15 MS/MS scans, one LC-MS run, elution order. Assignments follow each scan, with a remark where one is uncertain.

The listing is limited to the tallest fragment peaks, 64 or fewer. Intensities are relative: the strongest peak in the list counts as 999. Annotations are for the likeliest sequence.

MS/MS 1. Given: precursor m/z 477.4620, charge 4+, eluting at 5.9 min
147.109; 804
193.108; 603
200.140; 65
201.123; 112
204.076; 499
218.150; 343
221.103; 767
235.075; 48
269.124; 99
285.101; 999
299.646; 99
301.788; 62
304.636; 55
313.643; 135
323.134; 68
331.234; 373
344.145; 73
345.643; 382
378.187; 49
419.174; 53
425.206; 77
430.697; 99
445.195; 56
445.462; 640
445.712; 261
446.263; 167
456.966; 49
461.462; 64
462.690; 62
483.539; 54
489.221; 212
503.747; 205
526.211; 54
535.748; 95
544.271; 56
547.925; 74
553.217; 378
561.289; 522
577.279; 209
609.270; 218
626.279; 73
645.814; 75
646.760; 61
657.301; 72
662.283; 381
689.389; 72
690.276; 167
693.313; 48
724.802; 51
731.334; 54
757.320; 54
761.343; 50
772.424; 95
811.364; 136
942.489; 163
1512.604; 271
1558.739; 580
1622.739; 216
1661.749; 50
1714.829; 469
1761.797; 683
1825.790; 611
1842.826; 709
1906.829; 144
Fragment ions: 218.150 (y2 +AK), 331.234 (y3 +L), 446.263 (y4 +D), 561.289 (y5 +D), 689.389 (y6 +K), 535.748 (y9++ +SM(diox)M), 609.270 (y10++ +F), 1622.739 (y14), 285.101 (b2 +HM(ox)), 553.217 (b5 +PGN), 690.276 (b6 +H), 345.643 (b6++), 419.174 (b7++ +F), 462.690 (b8++ +S), 526.211 (b13+++), 200.140 (y2-H2O), 201.123 (y2-NH3), 544.271 (y5-NH3), 221.103 (b2-CH4SO), 489.221 (b5-CH4SO), 626.279 (b6-CH4SO), 1512.604 (b13-CH4SO), 662.283 (a6), 461.462 (parent-CH4SO++++), 1906.829 (parent), 269.124 (int. PGN), 344.145 (int. DDL)
Peptide: HM(ox)PGNHFSM(diox)MKDDLAK 0.45 or HM(ox)PGNHFSMM(diox)KDDLAK 0.40
The fragments leave the site open.

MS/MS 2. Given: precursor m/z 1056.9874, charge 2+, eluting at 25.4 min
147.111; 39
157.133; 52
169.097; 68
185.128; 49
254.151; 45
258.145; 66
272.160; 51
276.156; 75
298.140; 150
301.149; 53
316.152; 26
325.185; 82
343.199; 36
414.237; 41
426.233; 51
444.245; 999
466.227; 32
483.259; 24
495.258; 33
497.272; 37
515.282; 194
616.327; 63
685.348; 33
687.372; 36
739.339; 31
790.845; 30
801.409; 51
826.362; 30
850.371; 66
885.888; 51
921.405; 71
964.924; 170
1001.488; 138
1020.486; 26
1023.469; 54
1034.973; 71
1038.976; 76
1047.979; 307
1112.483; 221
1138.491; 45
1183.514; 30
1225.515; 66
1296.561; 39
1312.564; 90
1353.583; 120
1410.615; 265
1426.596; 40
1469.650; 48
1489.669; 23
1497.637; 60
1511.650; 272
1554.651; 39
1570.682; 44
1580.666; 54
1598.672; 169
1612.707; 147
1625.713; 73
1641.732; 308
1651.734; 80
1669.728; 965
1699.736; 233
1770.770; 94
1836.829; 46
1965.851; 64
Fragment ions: 147.111 (y1 +K), 276.156 (y2 +E), 444.245 (y4 +PA), 515.282 (y5 +A), 616.327 (y6 +T), 687.372 (y7 +A), 801.409 (y8 +N), 1001.488 (y10 +AE), 1138.491 (y11 +D(na)), 1225.515 (y12 +S), 1296.561 (y13 +A), 1353.583 (y14 +G), 1410.615 (y15 +G), 1511.650 (y16 +T), 1612.707 (y17 +T), 1699.736 (y18 +S), 850.371 (y18++), 1770.770 (y19 +A), 885.888 (y19++), 921.405 (y20++ +A), 964.924 (y21++ +S), 185.128 (b2 +AL), 272.160 (b3 +S), 343.199 (b4 +A), 414.237 (b5 +A), 1112.483 (b13), 1183.514 (b14 +A), 1312.564 (b15 +E), 1426.596 (b16 +N), 1497.637 (b17 +A), 1598.672 (b18 +T), 1669.728 (b19 +A), 258.145 (y2-H2O), 426.233 (y4-H2O), 497.272 (y5-H2O), 254.151 (b3-H2O), 325.185 (b4-H2O), 483.259 (b6-H2O), 685.348 (b8-H2O), 1580.666 (b18-H2O), 1651.734 (b19-H2O), 157.133 (a2), 1469.650 (a17), 1570.682 (a18), 1641.732 (a19), 1047.979 (parent-H2O++), 169.097 (int. AP), 298.140 (int. PAE)
Peptide: ALSAASTTGGASDAENATAPAEK + a sodium ion in place of a proton (+21.982 Da) (site open) 0.90

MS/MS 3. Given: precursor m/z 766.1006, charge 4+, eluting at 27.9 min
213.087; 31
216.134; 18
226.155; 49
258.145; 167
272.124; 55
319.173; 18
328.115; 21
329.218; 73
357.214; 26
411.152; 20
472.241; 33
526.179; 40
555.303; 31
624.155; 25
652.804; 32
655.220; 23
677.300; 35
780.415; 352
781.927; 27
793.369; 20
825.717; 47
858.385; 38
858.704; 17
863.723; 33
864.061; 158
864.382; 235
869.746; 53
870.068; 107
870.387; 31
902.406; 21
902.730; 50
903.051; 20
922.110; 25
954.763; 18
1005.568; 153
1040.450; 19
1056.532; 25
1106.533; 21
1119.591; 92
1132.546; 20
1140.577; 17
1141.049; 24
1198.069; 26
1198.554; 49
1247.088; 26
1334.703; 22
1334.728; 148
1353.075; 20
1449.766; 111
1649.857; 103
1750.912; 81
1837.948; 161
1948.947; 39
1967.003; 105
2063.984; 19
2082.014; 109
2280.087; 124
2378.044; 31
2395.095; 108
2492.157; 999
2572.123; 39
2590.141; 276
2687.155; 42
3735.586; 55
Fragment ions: 319.173 (y3 +GSR), 555.303 (y5 +HV), 780.415 (y7 +PQ), 1005.568 (y9 +PK), 1119.591 (y10 +N), 1334.728 (y12 +SK), 1449.766 (y13 +D), 781.927 (y14++ +L), 1649.857 (y15 +S), 1750.912 (y16 +T), 1837.948 (y17 +S), 1967.003 (y18 +E), 2082.014 (y19 +D), 2378.044 (y21 +S(ph)E), 793.369 (y21+++), 2590.141 (y23 +PD), 864.061 (y23+++), 1353.075 (y24++ +D), 902.406 (y24+++), 258.145 (b3 +SIG), 357.214 (b4 +V), 472.241 (b5 +D), 1948.947 (y18-H2O), 2063.984 (y19-H2O), 2280.087 (y21-H3PO4), 2395.095 (y22-H3PO4), 1198.069 (y22-H3PO4++), 2492.157 (y23-H3PO4), 2572.123 (y23-H2O), 2687.155 (y24-H2O), 1141.049 (b22-H3PO4++), 329.218 (a4), 213.087 (int. DP), 216.134 (int. SK), 226.155 (int. PK), 272.124 (int. GVD), 328.115 (int. DPD), 624.155 (int. PDS(ph)ED)
Peptide: SIGVDPDS(ph)EDESTSLDSKNPKPQHVGSR 0.85 or SIGVDPDSEDES(ph)TSLDSKNPKPQHVGSR 0.05
The fragments leave the site open.

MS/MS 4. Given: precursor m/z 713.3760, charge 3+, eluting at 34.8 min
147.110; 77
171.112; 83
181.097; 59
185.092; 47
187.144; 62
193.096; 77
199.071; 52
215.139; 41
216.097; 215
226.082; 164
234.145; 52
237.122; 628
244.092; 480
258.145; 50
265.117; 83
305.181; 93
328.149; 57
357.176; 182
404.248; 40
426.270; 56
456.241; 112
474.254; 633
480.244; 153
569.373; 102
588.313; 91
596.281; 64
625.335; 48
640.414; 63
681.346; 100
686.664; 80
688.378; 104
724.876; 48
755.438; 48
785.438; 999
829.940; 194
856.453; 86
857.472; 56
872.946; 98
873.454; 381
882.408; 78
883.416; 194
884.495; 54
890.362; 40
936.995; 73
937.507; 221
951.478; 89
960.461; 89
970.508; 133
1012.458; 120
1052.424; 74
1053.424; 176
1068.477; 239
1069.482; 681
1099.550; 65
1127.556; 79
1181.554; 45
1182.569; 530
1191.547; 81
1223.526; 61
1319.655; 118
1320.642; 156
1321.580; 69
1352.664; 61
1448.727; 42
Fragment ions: 147.110 (y1 +K), 474.254 (y4 +PTE), 688.378 (y6 +TL), 785.438 (y7 +P), 856.453 (y8 +A), 970.508 (y9 +N), 1099.550 (y10 +E), 1319.655 (y12 +GY), 872.946 (y16++), 936.995 (y17++ +K), 265.117 (b2 +TY), 480.244 (b4 +KS), 1352.664 (b12), 258.145 (y2-H2O), 456.241 (y4-H2O), 857.472 (b8-H2O), 237.122 (a2), 873.454 (y16++ iso1)
Peptide: TYKSPLKGYENAPTLPTEK via the M+1 peak 0.99

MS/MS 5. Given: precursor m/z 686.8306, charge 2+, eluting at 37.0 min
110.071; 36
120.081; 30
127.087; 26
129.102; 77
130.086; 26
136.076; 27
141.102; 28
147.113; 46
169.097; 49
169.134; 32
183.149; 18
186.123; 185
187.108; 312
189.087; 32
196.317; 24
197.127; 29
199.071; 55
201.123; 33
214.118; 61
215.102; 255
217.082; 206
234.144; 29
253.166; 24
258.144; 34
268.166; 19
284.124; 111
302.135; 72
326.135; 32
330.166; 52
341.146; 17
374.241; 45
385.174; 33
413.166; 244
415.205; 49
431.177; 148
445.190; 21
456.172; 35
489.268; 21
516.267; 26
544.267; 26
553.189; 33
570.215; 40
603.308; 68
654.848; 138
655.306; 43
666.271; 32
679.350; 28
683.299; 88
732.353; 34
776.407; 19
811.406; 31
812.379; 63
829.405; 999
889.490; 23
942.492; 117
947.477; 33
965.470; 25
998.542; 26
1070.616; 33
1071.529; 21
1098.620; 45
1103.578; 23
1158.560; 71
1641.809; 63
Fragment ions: 147.113 (y1 +K), 374.241 (y3 +NL), 489.268 (y4 +D), 603.308 (y5 +N), 732.353 (y6 +E), 829.405 (y7 +P), 415.205 (y7++), 942.492 (y8 +I), 1071.529 (y9 +E), 1158.560 (y10 +S), 215.102 (b2 +DV), 302.135 (b3 +S), 431.177 (b4 +E), 544.267 (b5 +I), 129.102 (y1-H2O), 130.086 (y1-NH3), 811.406 (y7-H2O), 812.379 (y7-NH3), 284.124 (b3-H2O), 413.166 (b4-H2O), 187.108 (a2), 516.267 (a5), 189.087 (int. SE-CO), 199.071 (int. SE-H2O), 217.082 (int. SE), 330.166 (int. SEI), 341.146 (int. PEN), 456.172 (int. PEND), 570.215 (int. PENDN), 683.299 (int. PENDNL)
Peptide: DVSEIPENDNLK 0.99

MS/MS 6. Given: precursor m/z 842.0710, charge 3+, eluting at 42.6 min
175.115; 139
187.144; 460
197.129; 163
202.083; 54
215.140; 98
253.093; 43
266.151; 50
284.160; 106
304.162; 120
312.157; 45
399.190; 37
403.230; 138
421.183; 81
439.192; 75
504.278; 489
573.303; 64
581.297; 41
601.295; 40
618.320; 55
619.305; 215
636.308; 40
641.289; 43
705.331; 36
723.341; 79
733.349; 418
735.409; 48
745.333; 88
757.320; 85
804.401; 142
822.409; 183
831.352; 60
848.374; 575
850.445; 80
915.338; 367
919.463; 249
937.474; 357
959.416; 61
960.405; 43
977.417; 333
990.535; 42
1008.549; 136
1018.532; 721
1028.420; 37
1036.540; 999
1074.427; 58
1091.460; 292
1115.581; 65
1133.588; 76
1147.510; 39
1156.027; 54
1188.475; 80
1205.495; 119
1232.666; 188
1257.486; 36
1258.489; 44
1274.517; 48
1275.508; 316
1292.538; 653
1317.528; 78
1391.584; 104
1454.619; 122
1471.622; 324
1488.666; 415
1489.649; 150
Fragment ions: 304.162 (y2 +ER), 403.230 (y3 +V), 504.278 (y4 +T), 619.305 (y5 +N(deam)), 733.349 (y6 +N), 848.374 (y7 +D), 977.417 (y8 +E), 1091.460 (y9 +N), 1205.495 (y10 +N), 1292.538 (y11 +S), 1488.666 (y13 +PV), 215.140 (b2 +TI), 735.409 (b7), 850.445 (b8 +D), 937.474 (b9 +S), 1036.540 (b10 +V), 1133.588 (b11 +P), 1232.666 (b12 +V), 601.295 (y5-H2O), 831.352 (y7-NH3), 959.416 (y8-H2O), 1074.427 (y9-NH3), 1188.475 (y10-NH3), 1274.517 (y11-H2O), 1275.508 (y11-NH3), 1471.622 (y13-NH3), 197.129 (b2-H2O), 919.463 (b9-H2O), 1018.532 (b10-H2O), 1115.581 (b11-H2O), 187.144 (a2), 1008.549 (a10), 202.083 (int. SN), 253.093 (int. HD), 266.151 (int. SVP-H2O), 284.160 (int. SVP), 399.190 (int. DSVP), 439.192 (int. VHDS), 641.289 (int. PVSNNE)
Peptide: TIGNLVHDSVPVSNNEDNN(deam)TVER 0.80 or TIGNLVHDSVPVSNNEDN(deam)NTVER 0.15
The fragments leave the site open.

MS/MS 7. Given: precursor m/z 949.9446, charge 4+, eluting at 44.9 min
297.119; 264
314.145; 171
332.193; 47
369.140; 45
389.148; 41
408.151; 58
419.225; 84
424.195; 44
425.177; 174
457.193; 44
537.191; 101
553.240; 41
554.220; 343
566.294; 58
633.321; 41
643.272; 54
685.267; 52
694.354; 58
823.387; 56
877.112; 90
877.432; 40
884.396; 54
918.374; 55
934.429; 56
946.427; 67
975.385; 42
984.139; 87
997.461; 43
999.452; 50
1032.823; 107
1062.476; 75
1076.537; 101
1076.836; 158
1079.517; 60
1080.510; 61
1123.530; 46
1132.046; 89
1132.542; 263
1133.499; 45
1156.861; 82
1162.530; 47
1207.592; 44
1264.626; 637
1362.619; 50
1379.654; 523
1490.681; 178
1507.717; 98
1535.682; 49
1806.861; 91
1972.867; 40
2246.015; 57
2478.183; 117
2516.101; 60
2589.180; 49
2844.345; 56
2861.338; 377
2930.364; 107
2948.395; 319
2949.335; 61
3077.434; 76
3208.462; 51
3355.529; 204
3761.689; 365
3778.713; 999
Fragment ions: 332.193 (y3 +GQK), 419.225 (y4 +S), 566.294 (y5 +F), 694.354 (y6 +Q), 823.387 (y7 +E), 1079.517 (y9 +QQ), 1207.592 (y10 +K), 1264.626 (y11 +G), 1379.654 (y12 +N(deam)), 1507.717 (y13 +Q), 1806.861 (y15 +WI), 1132.046 (y19++), 2478.183 (y21 +SK), 2861.338 (y25), 2948.395 (y26 +S), 3355.529 (y29 +EMF), 314.145 (b3 +QGQ), 934.429 (y8-NH3), 1062.476 (y9-NH3), 1362.619 (y12-NH3), 1490.681 (y13-NH3), 2246.015 (y19-NH3), 1123.530 (y19-NH3++), 2589.180 (y22-NH3), 2844.345 (y25-NH3), 2930.364 (y26-H2O), 3077.434 (y27-H2O), 3208.462 (y28-H2O), 297.119 (b3-NH3), 424.195 (b4-H2O), 425.177 (b4-NH3), 553.240 (b5-H2O), 554.220 (b5-NH3), 685.267 (b6-NH3), 918.374 (b8-H2O), 975.385 (b9-H2O), 1972.867 (b18-H2O), 2516.101 (b22-NH3), 389.148 (int. QEM), 457.193 (int. PTEE), 643.272 (int. PTEEW)
Peptide: QGQQEMFSGPTQSKPTEEWIQN(deam)GKQQEQFSGQK 0.99

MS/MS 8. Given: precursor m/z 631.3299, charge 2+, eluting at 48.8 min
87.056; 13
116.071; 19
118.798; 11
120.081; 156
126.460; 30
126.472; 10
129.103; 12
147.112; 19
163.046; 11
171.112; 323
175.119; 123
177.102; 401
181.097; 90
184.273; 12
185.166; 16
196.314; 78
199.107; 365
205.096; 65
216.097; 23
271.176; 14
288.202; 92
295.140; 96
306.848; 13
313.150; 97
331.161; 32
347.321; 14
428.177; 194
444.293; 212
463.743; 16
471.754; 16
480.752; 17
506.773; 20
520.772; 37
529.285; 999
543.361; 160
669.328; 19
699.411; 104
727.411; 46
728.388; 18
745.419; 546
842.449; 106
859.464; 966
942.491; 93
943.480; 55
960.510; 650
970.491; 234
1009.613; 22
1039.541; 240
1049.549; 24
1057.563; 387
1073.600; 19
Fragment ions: 175.119 (y1 +R), 288.202 (y2 +L), 444.293 (y4 +GV), 543.361 (y5 +V), 745.419 (y7 +N(deam)S), 859.464 (y8 +N), 960.510 (y9 +T), 1057.563 (y10 +P), 529.285 (y10++), 205.096 (b2 +GF), 271.176 (y2-NH3), 727.411 (y7-H2O), 728.388 (y7-NH3), 942.491 (y9-H2O), 943.480 (y9-NH3), 471.754 (y9-H2O++), 520.772 (y10-NH3++), 177.102 (a2), 171.112 (int. PT-CO), 181.097 (int. PT-H2O), 199.107 (int. PT), 216.097 (int. TN), 295.140 (int. PTN-H2O), 313.150 (int. PTN), 428.177 (int. PTNN(deam)), 87.056 (immonium N), 120.081 (immonium F)
Peptide: GFPTNN(deam)SVGVLR 0.95

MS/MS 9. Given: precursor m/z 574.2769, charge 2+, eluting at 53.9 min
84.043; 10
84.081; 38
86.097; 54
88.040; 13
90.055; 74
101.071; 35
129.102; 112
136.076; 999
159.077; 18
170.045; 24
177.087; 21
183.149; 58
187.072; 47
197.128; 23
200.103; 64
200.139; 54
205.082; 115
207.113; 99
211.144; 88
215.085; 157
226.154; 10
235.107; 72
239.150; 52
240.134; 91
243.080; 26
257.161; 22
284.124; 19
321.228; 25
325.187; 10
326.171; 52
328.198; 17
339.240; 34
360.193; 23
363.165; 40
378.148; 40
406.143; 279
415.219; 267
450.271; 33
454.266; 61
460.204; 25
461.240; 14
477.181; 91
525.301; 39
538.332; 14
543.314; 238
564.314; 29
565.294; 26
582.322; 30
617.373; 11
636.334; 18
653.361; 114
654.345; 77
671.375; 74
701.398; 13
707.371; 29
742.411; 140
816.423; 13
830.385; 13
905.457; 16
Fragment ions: 90.055 (y1 +A), 205.082 (y2 +D), 415.219 (y4 +PL), 543.314 (y5 +K), 671.375 (y6 +Q), 742.411 (y7 +A), 243.080 (b2 +C(pyrocam)V), 406.143 (b3 +Y), 477.181 (b4 +A), 830.385 (b7 +QKP), 187.072 (y2-H2O), 525.301 (y5-H2O), 653.361 (y6-H2O), 654.345 (y6-NH3), 215.085 (a2), 378.148 (a3), 183.149 (int. PL-CO), 200.103 (int. AQ), 207.113 (int. YA-CO), 211.144 (int. PL), 226.154 (int. KP), 235.107 (int. YA), 257.161 (int. QK), 326.171 (int. PLD), 328.198 (int. AQK), 339.240 (int. KPL), 363.165 (int. YAQ), 454.266 (int. KPLD), 84.043 (immonium Q-NH3), 84.081 (immonium K-NH3), 86.097 (immonium L/I), 88.040 (immonium D), 101.071 (immonium Q), 136.076 (immonium Y)
Peptide: C(pyrocam)VYAQKPLDA 0.75

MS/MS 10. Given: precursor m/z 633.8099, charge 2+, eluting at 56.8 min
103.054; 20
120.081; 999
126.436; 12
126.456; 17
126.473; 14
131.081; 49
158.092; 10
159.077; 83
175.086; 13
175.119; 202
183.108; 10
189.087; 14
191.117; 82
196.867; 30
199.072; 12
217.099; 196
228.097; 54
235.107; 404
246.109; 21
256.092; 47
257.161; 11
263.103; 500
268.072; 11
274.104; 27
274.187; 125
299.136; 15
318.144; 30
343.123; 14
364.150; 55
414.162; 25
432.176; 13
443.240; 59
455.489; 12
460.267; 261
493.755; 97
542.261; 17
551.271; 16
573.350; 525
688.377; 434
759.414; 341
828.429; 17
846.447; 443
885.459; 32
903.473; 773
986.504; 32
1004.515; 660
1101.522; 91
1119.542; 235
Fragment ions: 175.119 (y1 +R), 274.187 (y2 +V), 460.267 (y3 +W), 573.350 (y4 +L), 688.377 (y5 +D), 759.414 (y6 +A), 846.447 (y7 +S), 903.473 (y8 +G), 1004.515 (y9 +T), 1119.542 (y10 +D), 263.103 (b2 +FD), 364.150 (b3 +T), 158.092 (y1-NH3), 257.161 (y2-NH3), 443.240 (y3-NH3), 828.429 (y7-H2O), 885.459 (y8-H2O), 986.504 (y9-H2O), 493.755 (y9-H2O++), 1101.522 (y10-H2O), 551.271 (y10-H2O++), 235.107 (a2), 131.081 (int. TG-CO), 159.077 (int. TG), 228.097 (int. TGS-H2O), 246.109 (int. TGS), 256.092 (int. DTG-H2O), 274.104 (int. DTG), 120.081 (immonium F)
Peptide: FDTGSADLWVR 0.99

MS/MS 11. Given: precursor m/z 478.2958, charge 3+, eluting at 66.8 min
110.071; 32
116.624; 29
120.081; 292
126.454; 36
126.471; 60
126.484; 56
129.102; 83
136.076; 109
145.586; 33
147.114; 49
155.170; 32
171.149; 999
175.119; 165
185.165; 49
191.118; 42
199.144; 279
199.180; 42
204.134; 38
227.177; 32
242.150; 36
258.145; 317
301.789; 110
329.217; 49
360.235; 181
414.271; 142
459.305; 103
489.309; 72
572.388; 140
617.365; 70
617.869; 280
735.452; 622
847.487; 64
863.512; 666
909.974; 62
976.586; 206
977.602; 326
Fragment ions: 175.119 (y1 +R), 360.235 (y3 +GK), 459.305 (y4 +V), 572.388 (y5 +L), 735.452 (y6 +Y), 863.512 (y7 +Q), 976.586 (y8 +L), 617.365 (y11++ +SGI), 199.144 (b2 +VV), 171.149 (a2), 199.180 (int. IL-CO), 227.177 (int. IL), 242.150 (int. LQ), 258.145 (int. SGI), 136.076 (immonium Y), 617.869 (y11++ iso1)
Peptide: VVSGILQYLVGKR via the M+1 peak 0.99

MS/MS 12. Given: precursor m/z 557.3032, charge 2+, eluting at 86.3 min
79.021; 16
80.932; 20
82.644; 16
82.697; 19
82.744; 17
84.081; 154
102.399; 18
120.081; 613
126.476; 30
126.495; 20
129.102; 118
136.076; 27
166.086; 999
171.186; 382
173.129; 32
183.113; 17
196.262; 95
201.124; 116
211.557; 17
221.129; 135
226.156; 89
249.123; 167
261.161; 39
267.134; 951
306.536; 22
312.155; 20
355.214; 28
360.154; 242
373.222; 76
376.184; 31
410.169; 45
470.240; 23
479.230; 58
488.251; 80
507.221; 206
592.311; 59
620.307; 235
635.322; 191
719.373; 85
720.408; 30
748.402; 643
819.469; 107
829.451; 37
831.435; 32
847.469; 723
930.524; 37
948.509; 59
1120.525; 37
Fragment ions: 166.086 (y1 +F), 267.134 (y2 +T), 226.156 (b2 +KP), 373.222 (b3 +F), 488.251 (b4 +D), 635.322 (b5 +F), 748.402 (b6 +L), 847.469 (b7 +V), 948.509 (b8 +T), 249.123 (y2-H2O), 355.214 (b3-H2O), 470.240 (b4-H2O), 829.451 (b7-H2O), 720.408 (a6), 173.129 (int. VT-CO), 183.113 (int. VT-H2O), 201.124 (int. VT), 261.161 (int. FL), 360.154 (int. PFD), 376.184 (int. DFL), 410.169 (int. FDF), 507.221 (int. PFDF), 620.307 (int. PFDFL), 719.373 (int. PFDFLV), 84.081 (immonium K-NH3), 120.081 (immonium F)
Peptide: KPFDFLVTF 0.99

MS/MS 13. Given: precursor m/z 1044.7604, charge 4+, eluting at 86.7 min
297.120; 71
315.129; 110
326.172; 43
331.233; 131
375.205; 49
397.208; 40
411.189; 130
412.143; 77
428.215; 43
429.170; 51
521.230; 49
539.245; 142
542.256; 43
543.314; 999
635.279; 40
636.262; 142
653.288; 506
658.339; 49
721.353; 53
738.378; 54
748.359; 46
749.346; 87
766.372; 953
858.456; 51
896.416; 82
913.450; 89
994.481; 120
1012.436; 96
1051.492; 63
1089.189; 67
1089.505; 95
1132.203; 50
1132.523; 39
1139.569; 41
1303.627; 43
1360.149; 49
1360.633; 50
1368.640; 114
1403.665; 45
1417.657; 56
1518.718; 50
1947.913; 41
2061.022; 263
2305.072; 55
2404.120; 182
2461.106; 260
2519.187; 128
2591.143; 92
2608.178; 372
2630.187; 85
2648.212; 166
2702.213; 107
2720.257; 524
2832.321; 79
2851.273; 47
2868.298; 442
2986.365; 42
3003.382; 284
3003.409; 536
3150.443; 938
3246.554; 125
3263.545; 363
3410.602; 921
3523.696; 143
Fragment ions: 331.233 (y3 +LAK), 543.314 (y5 +PD), 658.339 (y6 +D), 858.456 (y8 +TV), 1139.569 (y11 +GSH), 1403.665 (y13 +TY), 896.416 (y16++ +HNH), 1947.913 (y17 +R), 2061.022 (y18 +I), 2305.072 (y20 +ED), 2404.120 (y21 +V), 2519.187 (y22 +D), 2648.212 (y23 +E), 1360.149 (y24++ +A), 2832.321 (y25 +L), 3003.409 (y27 +GN), 3150.443 (y28 +F), 3263.545 (y29 +L), 3410.602 (y30 +F), 3523.696 (y31 +I), 411.189 (b4), 539.245 (b5 +Q), 653.288 (b6 +N), 766.372 (b7 +I), 913.450 (b8 +F), 2630.187 (y23-H2O), 2702.213 (y24-NH3), 2986.365 (y27-NH3), 3246.554 (y29-NH3), 521.230 (b5-H2O), 635.279 (b6-H2O), 636.262 (b6-NH3), 748.359 (b7-H2O), 749.346 (b7-NH3), 738.378 (a7), 297.120 (int. GEQ-H2O), 315.129 (int. GEQ), 326.172 (int. PDL), 375.205 (int. NIF), 397.208 (int. PDLA), 428.215 (int. IGEQ), 429.170 (int. GEQN)
Peptide: (pyro)-EIGEQNIFLFGNLAEDVEDIRHNHTYGSHTVDPDLAK 0.70

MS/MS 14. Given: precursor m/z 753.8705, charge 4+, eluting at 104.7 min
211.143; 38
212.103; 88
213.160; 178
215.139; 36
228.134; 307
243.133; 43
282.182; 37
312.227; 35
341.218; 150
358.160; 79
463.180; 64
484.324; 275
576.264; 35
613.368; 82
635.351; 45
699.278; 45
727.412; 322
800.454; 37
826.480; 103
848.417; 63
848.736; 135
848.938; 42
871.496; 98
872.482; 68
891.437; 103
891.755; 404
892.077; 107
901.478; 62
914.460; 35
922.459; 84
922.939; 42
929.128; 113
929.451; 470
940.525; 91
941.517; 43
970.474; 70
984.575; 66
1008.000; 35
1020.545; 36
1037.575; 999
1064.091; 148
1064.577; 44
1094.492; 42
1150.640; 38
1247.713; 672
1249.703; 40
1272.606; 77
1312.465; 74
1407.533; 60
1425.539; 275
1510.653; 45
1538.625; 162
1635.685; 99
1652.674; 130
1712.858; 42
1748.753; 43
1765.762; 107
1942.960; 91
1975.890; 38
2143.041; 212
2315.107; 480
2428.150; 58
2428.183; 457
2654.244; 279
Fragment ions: 484.324 (y4), 613.368 (y5 +E), 727.412 (y6 +N), 826.480 (y7 +V), 940.525 (y8 +N), 1037.575 (y9 +P), 1150.640 (y10 +L), 1247.713 (y11 +P), 1712.858 (y15), 922.459 (y16++ +M), 1942.960 (y17 +V), 2143.041 (y19 +EA), 2315.107 (y21 +GD), 2428.183 (y22 +L), 228.134 (b2 +NL), 341.218 (b3 +I), 1652.674 (b15), 1765.762 (b16 +I), 1975.890 (b18 +PL), 1020.545 (y9-NH3), 848.417 (y15-NH3++), 2654.244 (y24-H2O), 1748.753 (b16-NH3), 211.143 (int. IP), 212.103 (int. PN), 213.160 (int. VL), 215.139 (int. IE-CO), 243.133 (int. IE), 282.182 (int. AIP), 358.160 (int. IED), 635.351 (int. PLPNVN)
Peptide: NLIEDLGDEAVMNEAIPLPNVNEPVLR with a calcium ion in place of two protons (+37.947 Da) (unlocalised) 0.90

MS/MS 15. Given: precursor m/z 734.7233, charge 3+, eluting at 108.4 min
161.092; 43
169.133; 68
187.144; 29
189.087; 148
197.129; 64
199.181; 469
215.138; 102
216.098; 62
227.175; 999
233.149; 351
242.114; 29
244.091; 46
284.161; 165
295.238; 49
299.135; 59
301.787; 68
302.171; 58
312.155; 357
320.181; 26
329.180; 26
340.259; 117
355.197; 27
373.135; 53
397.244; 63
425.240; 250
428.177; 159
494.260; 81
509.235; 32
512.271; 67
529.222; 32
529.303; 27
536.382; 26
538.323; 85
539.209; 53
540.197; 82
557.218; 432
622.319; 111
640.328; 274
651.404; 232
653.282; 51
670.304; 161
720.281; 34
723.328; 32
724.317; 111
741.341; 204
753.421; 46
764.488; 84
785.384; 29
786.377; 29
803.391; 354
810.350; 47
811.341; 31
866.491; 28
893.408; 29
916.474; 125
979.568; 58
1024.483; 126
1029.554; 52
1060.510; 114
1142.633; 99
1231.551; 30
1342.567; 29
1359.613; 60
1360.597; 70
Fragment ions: 233.149 (y2 +TL), 320.181 (y3 +S), 1060.510 (y10), 227.175 (b2 +IL), 340.259 (b3 +I), 536.382 (b5 +PV), 651.404 (b6 +D), 764.488 (b7 +L), 979.568 (b9 +SQ), 1142.633 (b10 +Y), 215.138 (y2-H2O), 302.171 (y3-H2O), 199.181 (a2), 299.135 (int. PSN), 312.155 (int. PVD), 329.180 (int. LSQ), 373.135 (int. NEE), 425.240 (int. IPVD), 428.177 (int. PSNE), 512.271 (int. PVDLS), 557.218 (int. PSNEE), 640.328 (int. PVDLSQ), 670.304 (int. PSNEEL)
Peptide: ILIPVDLSQYPSNEELASTL 0.90

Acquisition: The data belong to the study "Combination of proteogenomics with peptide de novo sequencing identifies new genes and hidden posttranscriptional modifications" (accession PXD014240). The analysed material came from Sordaria macrospora. Sample conditions: strain: R19027 (wild type); genotype: wild type; genome: PRJNA391581; material: mycelium; time: 7 days; medium: BMM liquid medium; method: trypsin digestion, pH 8. Proteins were subjected to digestion with trypsin.